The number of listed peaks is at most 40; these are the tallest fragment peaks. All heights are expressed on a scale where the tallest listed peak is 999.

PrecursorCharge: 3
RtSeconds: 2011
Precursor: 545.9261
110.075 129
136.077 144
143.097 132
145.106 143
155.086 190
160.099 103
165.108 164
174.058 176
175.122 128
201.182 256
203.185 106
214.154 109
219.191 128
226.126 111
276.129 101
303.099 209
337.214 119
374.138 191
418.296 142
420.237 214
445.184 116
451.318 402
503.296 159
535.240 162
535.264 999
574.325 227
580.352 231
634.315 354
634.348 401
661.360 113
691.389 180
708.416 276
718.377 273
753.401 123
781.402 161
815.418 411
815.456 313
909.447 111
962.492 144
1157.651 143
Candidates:
  (ac)-MEAATQFPGSAGTLGR	99%
Calculated mass: 1634.7723 Da; Precursor mass error: -9.6 ppm; Matched intensity: 20%; Order not fixed by the main ion series: A4-Q6, F7-P8, G12-G15
Peak annotations: 718.377 is y8 | 574.325 is y6 | 303.099 is b2 | 374.138 is b3 | 174.058 is b1 | 503.296 is y5 | 962.492 is y10 | 175.122 is y1 | 661.360 is y7

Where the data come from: Sample organism: Arachis hypogaea. The sample: run type: fraction series; material: shell; extract: high-pH reversed-phase peptide fraction; itraq channels: mixed treatment conditions. Protease used: trypsin. Measurements were performed with TripleTOF 5600 as the instrument.